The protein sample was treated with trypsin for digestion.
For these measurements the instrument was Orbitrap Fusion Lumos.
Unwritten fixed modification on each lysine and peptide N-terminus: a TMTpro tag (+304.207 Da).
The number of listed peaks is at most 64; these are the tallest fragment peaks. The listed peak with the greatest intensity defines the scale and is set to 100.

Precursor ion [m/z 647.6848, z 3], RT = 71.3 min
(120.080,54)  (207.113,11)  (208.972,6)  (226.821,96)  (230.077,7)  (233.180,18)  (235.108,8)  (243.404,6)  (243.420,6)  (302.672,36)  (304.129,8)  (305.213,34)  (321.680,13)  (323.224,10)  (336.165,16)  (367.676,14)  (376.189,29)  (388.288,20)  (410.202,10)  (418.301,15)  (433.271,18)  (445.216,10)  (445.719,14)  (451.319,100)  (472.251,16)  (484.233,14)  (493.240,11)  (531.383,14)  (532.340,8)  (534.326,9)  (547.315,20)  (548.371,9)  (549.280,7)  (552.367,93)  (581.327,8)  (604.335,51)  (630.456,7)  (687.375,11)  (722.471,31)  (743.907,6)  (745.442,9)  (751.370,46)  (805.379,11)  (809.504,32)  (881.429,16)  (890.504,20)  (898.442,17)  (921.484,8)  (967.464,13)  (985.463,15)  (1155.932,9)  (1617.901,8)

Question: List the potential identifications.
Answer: QNGM[+15.9949]FSFSGLTK, 99%

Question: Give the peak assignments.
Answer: [(120.080, "immonium F"), (207.113, "FS-28 internal"), (235.108, "FS internal"), (305.213, "whole tag"), (433.271, "b1"), (451.319, "y1"), (547.315, "b2"), (552.367, "y2"), (604.335, "b3"), (687.375, "b4-64"), (722.471, "y4"), (751.370, "b4"), (809.504, "y5"), (898.442, "b5"), (967.464, "b6-18"), (985.463, "b6")]

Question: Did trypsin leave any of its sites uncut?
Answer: Zero missed sites.

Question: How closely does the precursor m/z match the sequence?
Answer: Theory gives m/z 647.6847; the error is then +0.2 ppm.

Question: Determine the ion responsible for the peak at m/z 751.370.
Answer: That's b4 at m/z 751.370, in other words the first 4 residues (QNGM), charge 1+.